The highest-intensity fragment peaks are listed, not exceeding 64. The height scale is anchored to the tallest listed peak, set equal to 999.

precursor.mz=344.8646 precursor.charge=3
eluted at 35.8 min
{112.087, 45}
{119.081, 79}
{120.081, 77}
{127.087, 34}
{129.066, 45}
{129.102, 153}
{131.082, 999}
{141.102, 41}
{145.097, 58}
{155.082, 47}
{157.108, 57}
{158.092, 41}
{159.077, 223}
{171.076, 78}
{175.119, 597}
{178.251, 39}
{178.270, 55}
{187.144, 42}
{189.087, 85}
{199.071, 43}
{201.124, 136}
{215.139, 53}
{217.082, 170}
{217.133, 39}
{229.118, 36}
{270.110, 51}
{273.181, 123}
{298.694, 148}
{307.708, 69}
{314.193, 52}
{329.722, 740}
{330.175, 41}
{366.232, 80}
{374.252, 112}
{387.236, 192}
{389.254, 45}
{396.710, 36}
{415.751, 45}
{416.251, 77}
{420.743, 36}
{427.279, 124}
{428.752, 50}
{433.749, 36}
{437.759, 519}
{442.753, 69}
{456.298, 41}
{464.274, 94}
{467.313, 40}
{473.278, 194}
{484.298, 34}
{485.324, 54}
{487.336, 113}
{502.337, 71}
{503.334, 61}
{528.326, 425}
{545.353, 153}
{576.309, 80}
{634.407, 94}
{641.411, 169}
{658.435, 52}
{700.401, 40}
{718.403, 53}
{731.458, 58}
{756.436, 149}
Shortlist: {"SATDITLRR": "confident"}
PTMs: none
Calculated monoisotopic mass: 1031.5724 Da
Precursor error: -0.4 ppm
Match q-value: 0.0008
Measured neutral mass: 1031.572 Da
Peak identities: 131.082 a2, 329.722 y5^2+, 175.119 y1, 437.759 y7^2+, 528.326 y4-NH3, 159.077 b2, 473.278 y8^2+, 387.236 y6^2+, 217.082 internal TD, 641.411 y5-NH3, 545.353 y4, 756.436 y6-NH3, 201.124 internal DI-CO, 427.279 y3-NH3, 273.181 y4^2+, 464.274 y8-H2O^2+, 189.087 internal TD-CO, 157.108 y1-H2O, 215.139 internal IT, 658.435 y5, 314.193 y2-NH3, 428.752 y7-H2O^2+, 112.087 imm(R-NH3), 199.071 internal TD-H2O, 187.144 internal IT-CO, 158.092 y1-NH3, 229.118 internal DI

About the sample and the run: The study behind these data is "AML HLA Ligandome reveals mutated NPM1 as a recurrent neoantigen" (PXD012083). The origin of the sample is Homo sapiens. Sample preparation did not include digestion with a protease. Fragmentation | HCD.